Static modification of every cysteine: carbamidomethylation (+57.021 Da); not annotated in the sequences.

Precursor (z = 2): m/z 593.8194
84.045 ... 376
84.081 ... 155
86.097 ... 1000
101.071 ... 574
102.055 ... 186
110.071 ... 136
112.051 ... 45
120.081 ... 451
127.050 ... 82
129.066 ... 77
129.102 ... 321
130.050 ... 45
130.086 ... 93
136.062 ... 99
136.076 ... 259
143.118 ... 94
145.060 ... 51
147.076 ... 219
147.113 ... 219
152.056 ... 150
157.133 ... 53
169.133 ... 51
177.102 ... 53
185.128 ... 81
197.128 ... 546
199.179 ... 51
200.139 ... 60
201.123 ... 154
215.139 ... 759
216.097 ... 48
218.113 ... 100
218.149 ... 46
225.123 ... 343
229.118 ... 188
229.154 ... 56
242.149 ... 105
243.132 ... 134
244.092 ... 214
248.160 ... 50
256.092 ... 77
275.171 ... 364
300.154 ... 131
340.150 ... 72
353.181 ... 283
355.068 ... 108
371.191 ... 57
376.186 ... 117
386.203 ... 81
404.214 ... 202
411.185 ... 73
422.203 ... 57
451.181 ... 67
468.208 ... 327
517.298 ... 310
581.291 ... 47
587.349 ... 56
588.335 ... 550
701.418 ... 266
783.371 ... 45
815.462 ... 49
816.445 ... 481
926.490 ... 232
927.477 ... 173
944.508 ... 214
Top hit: ELQDLALQ(+0.98)GAK (confidence 99%)
Calculated mass: 1185.6241 Da; Intensity explained: 73%; Bond coverage: 9 of 10; Taxon: Mus musculus; Order taken from the database: E1-L2
Ions assigned: 86.10 -> imm(L/I), 215.14 -> a2, 101.07 -> imm(Q), 588.34 -> y6, 816.45 -> y8, 84.05 -> imm(E-H2O), 275.17 -> y3, 225.12 -> b2-H2O, 468.21 -> b4-H2O, 129.10 -> y1-H2O, 517.30 -> y5, 353.18 -> b3-H2O, 701.42 -> y7, 926.49 -> y9-H2O, 147.11 -> y1, 944.51 -> y9, 244.09 -> internal-QD, 404.21 -> y4, 229.12 -> internal-DL, 102.06 -> a1, 927.48 -> y9-NH3, 84.08 -> imm(K-NH3), 201.12 -> y2-NH3, 243.13 -> b2, 300.15 -> internal-DLA, 242.15 -> internal-LQ, 130.09 -> y1-NH3, 386.20 -> y4-H2O, 185.13 -> internal-LA, 129.07 -> internal-GA, 200.14 -> y2-H2O, 371.19 -> b3, 157.13 -> internal-LA-CO, 216.10 -> internal-QD-CO, 581.29 -> b5-H2O, 218.15 -> y2

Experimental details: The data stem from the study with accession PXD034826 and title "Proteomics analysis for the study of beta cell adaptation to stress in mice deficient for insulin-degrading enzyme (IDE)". The sample is from Mus musculus. Proteolysis was carried out with trypsin. Acquired on timsTOF. The software merged each recognised isotope cluster into one peak at charge 1.